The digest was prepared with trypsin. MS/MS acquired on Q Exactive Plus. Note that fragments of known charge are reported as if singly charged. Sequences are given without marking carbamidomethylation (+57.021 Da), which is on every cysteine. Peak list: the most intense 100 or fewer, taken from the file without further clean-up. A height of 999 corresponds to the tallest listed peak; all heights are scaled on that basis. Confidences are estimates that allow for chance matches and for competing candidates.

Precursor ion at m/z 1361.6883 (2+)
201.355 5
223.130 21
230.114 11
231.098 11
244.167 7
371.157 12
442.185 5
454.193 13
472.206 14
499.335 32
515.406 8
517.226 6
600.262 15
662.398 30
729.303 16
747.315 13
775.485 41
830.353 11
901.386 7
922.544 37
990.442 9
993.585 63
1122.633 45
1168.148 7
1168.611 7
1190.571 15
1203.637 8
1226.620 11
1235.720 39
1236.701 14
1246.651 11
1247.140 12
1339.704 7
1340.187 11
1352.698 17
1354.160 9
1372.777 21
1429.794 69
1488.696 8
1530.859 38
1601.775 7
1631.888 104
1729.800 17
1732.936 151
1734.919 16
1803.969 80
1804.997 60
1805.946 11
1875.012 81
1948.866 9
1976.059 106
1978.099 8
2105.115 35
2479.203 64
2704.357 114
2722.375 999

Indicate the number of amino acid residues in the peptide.
25 amino acid residues.

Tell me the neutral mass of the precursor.
Neutral mass = 2 × (m/z − 1.00728) = 2721.362 Da.

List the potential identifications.
#1 TESATQETAATTTGHLEAFLYRVPK, 99%

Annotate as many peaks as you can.
- 230.114: internal-TQ
- 231.098: b2
- 244.167: y2
- 371.157: b4-H2O
- 472.206: b5-H2O
- 499.335: y4
- 600.262: b6-H2O
- 662.398: y5
- 729.303: b7-H2O
- 747.315: b7
- 775.485: y6
- 830.353: b8-H2O
- 901.386: b9-H2O
- 922.544: y7
- 990.442: b10
- 993.585: y8
- 1122.633: y9
- 1190.571: b22 2+
- 1235.720: y10
- 1246.651: y23 2+
- 1352.698: parent-H2O 2+
- 1372.777: y11
- 1429.794: y12
- 1530.859: y13
- 1631.888: y14
- 1729.800: b17
- 1732.936: y15
- 1803.969: y16
- 1875.012: y17
- 1976.059: y18
- 2105.115: y19
- 2479.203: b23
- 2722.375: parent

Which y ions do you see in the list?
y2, y4, y5, y6, y7, y8, y9, y10, y11, y12, y13, y14, y15, y16, y17, y18, y19 and y23.

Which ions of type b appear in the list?
b2, b7, b10, b17, b22 and b23.